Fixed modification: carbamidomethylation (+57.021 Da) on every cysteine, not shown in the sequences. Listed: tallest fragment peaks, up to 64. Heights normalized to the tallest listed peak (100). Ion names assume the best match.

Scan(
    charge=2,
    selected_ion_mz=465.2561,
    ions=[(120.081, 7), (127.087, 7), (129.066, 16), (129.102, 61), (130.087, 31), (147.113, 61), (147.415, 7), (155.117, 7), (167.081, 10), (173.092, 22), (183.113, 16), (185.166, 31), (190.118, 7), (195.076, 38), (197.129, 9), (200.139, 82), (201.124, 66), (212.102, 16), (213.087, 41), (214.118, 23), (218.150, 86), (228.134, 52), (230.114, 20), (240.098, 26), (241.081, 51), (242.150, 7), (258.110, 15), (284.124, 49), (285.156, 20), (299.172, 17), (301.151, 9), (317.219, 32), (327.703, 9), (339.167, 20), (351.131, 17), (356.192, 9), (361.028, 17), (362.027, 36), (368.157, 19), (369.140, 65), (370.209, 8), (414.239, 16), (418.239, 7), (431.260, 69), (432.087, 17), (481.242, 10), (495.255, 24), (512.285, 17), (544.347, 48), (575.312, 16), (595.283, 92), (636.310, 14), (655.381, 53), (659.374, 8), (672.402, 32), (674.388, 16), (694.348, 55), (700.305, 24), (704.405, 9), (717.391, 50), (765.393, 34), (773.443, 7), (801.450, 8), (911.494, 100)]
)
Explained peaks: 129.102 y1-H2O; 130.087 y1-NH3; 147.113 y1; 200.139 y2-H2O; 201.124 y2-NH3; 214.118 int(NV); 218.150 y2; 228.134 int(LN); 230.114 a2; 240.098 b2-H2O; 241.081 b2-NH3; 242.150 int(QL); 258.110 b2; 285.156 int(NVA); 317.219 y3; 356.192 int(QLN); 368.157 b3-H2O; 369.140 b3-NH3; 414.239 y4-NH3; 431.260 y4; 481.242 b4-H2O; 544.347 y5; 595.283 b5-H2O; 655.381 y6-NH3; 672.402 y6; 694.348 b6-H2O; 765.393 b7-H2O; 801.450 y7
Proposed peptide: QEQLNVAK
Assignment confidence: 99%
PTMs: none
Molecular formula: C39H68N12O14
Monoisotopic mass: 928.4978 Da
Error: -0.2 ppm
Matched intensity: 61%
Neutral mass: 928.498 Da
Stretches of unproven order: none

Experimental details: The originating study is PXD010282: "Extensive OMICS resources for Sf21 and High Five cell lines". The study's record names Spodoptera frugiperda and Trichoplusia ni. The protein sample was treated with trypsin for digestion. Note that fragments of known charge are reported as if singly charged.